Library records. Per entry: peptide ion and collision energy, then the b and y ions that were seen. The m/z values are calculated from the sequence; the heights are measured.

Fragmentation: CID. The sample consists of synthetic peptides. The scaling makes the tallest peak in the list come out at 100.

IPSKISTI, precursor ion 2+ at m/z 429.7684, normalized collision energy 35
<peaks>
132.102: 7 y1
211.144: 43 b2
233.150: 51 y2
281.184: 1 y5++
298.176: 3 b3
324.700: 31 y6++
364.221: 22 b7++
373.226: 100 y7++
626.387: 3 b6
648.393: 54 y6
727.435: 34 b7
745.445: 5 y7
</peaks>

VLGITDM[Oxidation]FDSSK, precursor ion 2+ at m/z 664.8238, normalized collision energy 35
<peaks>
213.160: 10 b2
234.145: 1 y2
270.181: 15 b3
321.177: 6 y3
383.265: 14 b4
436.204: 5 y4
473.695: 6 y8++
484.313: 3 b5
530.237: 3 y9++
558.747: 19 y10++
583.272: 6 y5
599.340: 2 b6
615.290: 18 y11++
730.308: 7 y6
746.375: 2 b7
845.335: 21 y7
893.444: 2 b8
946.382: 100 y8
1008.471: 7 b9
1059.466: 6 y9
1095.503: 1 b10
1116.488: 72 y10
1182.535: 2 b11
</peaks>

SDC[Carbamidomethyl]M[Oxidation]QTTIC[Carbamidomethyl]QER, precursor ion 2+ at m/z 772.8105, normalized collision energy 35
<peaks>
304.162: 5 y2
363.097: 3 b3
432.220: 14 y3
510.132: 5 b4
592.251: 100 y4
638.191: 11 b5
671.781: 37 y10++
705.335: 28 y5
729.294: 3 y11++
739.239: 15 b6
806.383: 35 y6
840.286: 6 b7
907.430: 29 y7
953.370: 22 b8
1035.489: 12 y8
1113.401: 4 b9
1182.524: 6 y9
1241.459: 4 b10
1370.502: 7 b11
</peaks>

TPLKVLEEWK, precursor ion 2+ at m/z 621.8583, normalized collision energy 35
<peaks>
199.108: 4 b2
270.181: 7 b5++
312.192: 22 b3
333.192: 82 y2
391.245: 2 b7++
402.219: 4 y6++
440.287: 18 b4
455.766: 7 b8++
462.235: 29 y3
466.266: 16 y7++
522.808: 40 y8++
539.355: 24 b5
548.805: 9 b9++
571.334: 71 y9++
591.277: 31 y4
652.439: 18 b6
704.361: 53 y5
781.482: 36 b7
803.430: 91 y6
910.524: 100 b8
931.525: 51 y7
1044.609: 27 y8
1096.604: 36 b9
</peaks>

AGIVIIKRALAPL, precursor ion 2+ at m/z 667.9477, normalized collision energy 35
<peaks>
229.155: 33 y2
242.150: 12 b3
300.192: 11 y3
341.218: 20 b4
384.758: 2 y7++
413.276: 1 y4
426.295: 10 b8++
441.300: 3 y8++
454.302: 20 b5
461.813: 2 b9++
484.313: 3 y5
497.842: 16 y9++
518.355: 10 b10++
547.376: 17 y10++
553.874: 19 b11++
567.386: 9 b6
602.400: 12 b12++
603.918: 8 y11++
632.429: 5 y12++
640.414: 33 y6
695.481: 8 b7
768.509: 60 y7
851.583: 9 b8
881.593: 39 y8
922.620: 6 b9
994.677: 27 y9
1035.704: 41 b10
1093.746: 5 y10
1106.741: 100 b11
1206.830: 1 y11
</peaks>

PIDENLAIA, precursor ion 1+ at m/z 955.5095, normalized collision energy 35
<peaks>
326.171: 4 b3
455.214: 9 b4
569.257: 7 b5
630.346: 1 y6
682.341: 29 b6
753.378: 58 b7
866.462: 100 b8
</peaks>

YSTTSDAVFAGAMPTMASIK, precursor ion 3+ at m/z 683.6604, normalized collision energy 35
<peaks>
251.103: 5 b2
260.197: 3 y2
347.229: 1 y3
374.207: 14 y7++
418.266: 2 y4
439.727: 8 y8++
453.198: 11 b4
475.246: 2 y9++
503.757: 7 y10++
539.275: 6 y11++
540.230: 6 b5
549.307: 5 y5
612.809: 14 y12++
650.354: 7 y6
655.257: 20 b6
662.344: 6 y13++
697.862: 3 y14++
726.294: 3 b7
747.407: 100 y7
755.376: 2 y15++
798.892: 6 y16++
825.362: 10 b8
849.415: 13 y17++
878.447: 22 y8
899.939: 43 y18++
943.455: 13 y19++
949.485: 5 y9
972.431: 8 b9
1006.506: 15 y10
1043.468: 3 b10
1077.543: 5 y11
1100.490: 7 b11
1171.527: 24 b12
1302.567: 5 b13
</peaks>

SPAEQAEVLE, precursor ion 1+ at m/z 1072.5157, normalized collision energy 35
<peaks>
385.172: 3 b4
513.230: 6 b5
584.267: 6 b6
688.351: 2 y6
713.310: 24 b7
812.378: 94 b8
817.394: 2 y7
888.431: 1 y8
925.463: 100 b9
</peaks>

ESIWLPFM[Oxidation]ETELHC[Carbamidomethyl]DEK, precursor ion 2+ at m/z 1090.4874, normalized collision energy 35
<peaks>
516.245: 6 b4
551.213: 6 y4
629.329: 7 b5
688.272: 9 y5
727.800: 1 y11++
776.326: 27 y12++
801.356: 9 y6
832.868: 22 y13++
925.908: 19 y14++
930.399: 3 y7
982.450: 7 y15++
1017.435: 2 b16++
1025.966: 2 y16++
1031.446: 5 y8
1160.489: 4 y9
1307.524: 4 y10
1379.619: 2 b11
1454.593: 3 y11
1492.703: 2 b12
1551.645: 100 y12
1629.762: 3 b13
1664.729: 9 y13
1904.819: 5 b15
</peaks>